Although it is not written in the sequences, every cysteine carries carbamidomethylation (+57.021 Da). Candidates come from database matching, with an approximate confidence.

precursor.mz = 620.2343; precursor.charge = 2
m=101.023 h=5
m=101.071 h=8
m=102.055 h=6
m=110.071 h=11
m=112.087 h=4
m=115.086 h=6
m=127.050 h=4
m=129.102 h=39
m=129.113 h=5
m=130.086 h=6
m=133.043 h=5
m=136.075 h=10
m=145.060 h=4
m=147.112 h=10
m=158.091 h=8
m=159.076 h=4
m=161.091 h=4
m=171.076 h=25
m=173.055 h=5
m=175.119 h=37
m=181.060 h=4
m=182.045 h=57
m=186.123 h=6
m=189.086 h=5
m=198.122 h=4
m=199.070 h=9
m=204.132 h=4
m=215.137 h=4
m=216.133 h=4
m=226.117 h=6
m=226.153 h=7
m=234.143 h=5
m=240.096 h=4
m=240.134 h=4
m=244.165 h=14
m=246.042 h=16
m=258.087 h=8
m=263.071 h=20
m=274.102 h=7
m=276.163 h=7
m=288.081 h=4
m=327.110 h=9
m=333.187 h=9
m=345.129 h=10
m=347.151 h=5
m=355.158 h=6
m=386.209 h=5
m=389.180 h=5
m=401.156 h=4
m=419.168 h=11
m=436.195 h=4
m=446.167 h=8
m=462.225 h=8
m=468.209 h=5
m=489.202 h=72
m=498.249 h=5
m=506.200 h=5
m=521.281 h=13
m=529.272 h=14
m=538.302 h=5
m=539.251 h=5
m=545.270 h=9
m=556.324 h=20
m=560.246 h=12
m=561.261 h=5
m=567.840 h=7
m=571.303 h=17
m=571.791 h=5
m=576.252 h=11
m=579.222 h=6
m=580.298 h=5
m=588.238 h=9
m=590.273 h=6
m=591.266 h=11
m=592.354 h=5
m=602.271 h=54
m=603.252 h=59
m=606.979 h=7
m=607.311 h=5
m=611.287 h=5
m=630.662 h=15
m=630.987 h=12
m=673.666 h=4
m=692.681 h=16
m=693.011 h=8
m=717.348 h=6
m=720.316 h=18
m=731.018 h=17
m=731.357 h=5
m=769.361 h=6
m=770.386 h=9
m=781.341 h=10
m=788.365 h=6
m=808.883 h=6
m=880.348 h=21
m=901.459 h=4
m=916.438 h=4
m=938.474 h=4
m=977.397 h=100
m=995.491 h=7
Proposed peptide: DM[Oxidation]PCEEETGR, confident
Chemical formula: C46H74N14O22S2
Matched intensity: 30%
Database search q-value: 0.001
Protein match: Laminin subunit beta-3 (Lamb3, Q61087)
Protein positions: 438-447
Taxon: Mus musculus
Measured neutral mass: 1238.454 Da
Order not shown by the fragments: D1-M2, T8-G9
Annotated peaks:
175.119 → y1
333.187 → y3
462.225 → y4
591.266 → y5
720.316 → y6
880.348 → y7
977.397 → y8
489.202 → y8(2+)
263.071 → b2
158.091 → y1-NH3
199.070 → b2-CH4SO
588.238 → prec-CH4SO(2+)
102.055 → imm E
112.087 → imm R-NH3
129.113 → imm R
133.043 → imm C(cam)

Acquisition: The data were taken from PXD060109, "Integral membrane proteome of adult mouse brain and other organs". The sample comes from Mus musculus. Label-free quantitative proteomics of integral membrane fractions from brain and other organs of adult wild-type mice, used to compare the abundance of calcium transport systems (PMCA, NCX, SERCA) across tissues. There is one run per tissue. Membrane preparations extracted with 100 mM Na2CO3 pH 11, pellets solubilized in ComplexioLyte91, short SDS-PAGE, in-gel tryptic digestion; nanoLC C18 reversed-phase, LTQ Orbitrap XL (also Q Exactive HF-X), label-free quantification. The sample: genotype: wild type; material: lung; extract: integral membrane fraction (carbonate-extracted); time: adult. The enzyme used for digestion was trypsin.